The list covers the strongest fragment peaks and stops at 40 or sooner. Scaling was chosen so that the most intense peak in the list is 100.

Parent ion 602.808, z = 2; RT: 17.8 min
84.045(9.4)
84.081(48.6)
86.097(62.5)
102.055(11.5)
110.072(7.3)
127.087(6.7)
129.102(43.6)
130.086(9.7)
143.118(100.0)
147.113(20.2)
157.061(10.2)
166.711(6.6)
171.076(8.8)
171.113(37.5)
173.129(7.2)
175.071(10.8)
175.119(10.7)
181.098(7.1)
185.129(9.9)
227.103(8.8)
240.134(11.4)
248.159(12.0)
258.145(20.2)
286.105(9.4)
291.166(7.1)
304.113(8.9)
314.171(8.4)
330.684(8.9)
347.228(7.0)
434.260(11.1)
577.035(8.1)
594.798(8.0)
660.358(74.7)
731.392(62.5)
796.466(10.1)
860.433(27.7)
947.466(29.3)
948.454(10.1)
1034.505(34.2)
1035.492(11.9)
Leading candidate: GLSSEAPESTVK - 99%
Modifications: none
Matched intensity: 83%
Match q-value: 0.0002
From protein: Bacterial group 2 Ig-like protein (ANACAC_00212, B0M9B0)
Position in protein: 215-226
Protein's organism: Anaerostipes caccae
Order not shown by the fragments: G1-L2, P7-E8, T10-V11
Ions assigned:
y1+: 147.113
y3+: 347.228
y4+: 434.260
y6+: 660.358
y6++: 330.684
y7+: 731.392
y8+: 860.433
y9+: 947.466
y10+: 1034.505
b2+: 171.113
b3+: 258.145
y1-H2O+: 129.102
y1-NH3+: 130.086
b3-H2O+: 240.134
a2+: 143.118
internal SS-H2O: 157.061
internal SS: 175.071
internal PE: 227.103
internal SSE-H2O: 286.105
internal SSE: 304.113
imm(E-H2O): 84.045
imm(K-NH3): 84.081
imm(L/I): 86.097
imm(E): 102.055

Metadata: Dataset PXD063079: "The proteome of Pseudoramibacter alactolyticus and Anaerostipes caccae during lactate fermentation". Species listed for the study: Anaerostipes caccae and Pseudoramibacter alactolyticus. Experimental condition: material: cells; time: mid-exponential phase. Digestion enzyme: trypsin. Measured on Q Exactive (HCD).